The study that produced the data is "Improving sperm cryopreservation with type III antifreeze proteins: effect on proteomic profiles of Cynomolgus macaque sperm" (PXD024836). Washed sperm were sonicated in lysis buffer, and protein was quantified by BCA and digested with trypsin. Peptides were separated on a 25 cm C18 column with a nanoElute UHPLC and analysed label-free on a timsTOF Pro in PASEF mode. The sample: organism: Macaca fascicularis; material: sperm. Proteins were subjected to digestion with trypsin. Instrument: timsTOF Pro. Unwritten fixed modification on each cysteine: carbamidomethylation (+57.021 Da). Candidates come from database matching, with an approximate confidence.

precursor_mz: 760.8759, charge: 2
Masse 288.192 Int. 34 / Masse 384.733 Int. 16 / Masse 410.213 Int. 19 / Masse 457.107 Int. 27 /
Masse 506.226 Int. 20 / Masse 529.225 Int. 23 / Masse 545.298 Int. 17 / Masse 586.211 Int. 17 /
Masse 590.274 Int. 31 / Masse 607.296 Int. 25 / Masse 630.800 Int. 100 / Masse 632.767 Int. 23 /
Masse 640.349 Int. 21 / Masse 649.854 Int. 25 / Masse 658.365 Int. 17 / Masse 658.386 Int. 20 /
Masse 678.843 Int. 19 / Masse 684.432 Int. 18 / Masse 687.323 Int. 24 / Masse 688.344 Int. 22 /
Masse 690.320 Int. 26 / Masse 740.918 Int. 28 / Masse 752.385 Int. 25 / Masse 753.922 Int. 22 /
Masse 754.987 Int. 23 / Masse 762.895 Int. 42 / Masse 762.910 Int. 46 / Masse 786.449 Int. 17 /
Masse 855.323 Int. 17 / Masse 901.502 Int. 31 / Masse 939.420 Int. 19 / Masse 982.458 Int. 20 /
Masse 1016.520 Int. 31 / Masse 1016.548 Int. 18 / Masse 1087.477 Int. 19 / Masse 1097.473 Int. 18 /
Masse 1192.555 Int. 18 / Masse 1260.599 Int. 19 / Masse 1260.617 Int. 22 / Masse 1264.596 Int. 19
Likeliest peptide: FLEDDDKLEQIR, probability 80%; or another sequence or form, probability 20%
Precursor neutral mass: 1519.737 Da
Peak assignments:
- 630.80: y10++
- 901.50: y7
- 658.39: y5
- 678.84: y11-NH3++
- 1260.60: y10
- 1087.48: b9-H2O
- 1016.55: y8
- 545.30: y4
- 384.73: y6-H2O++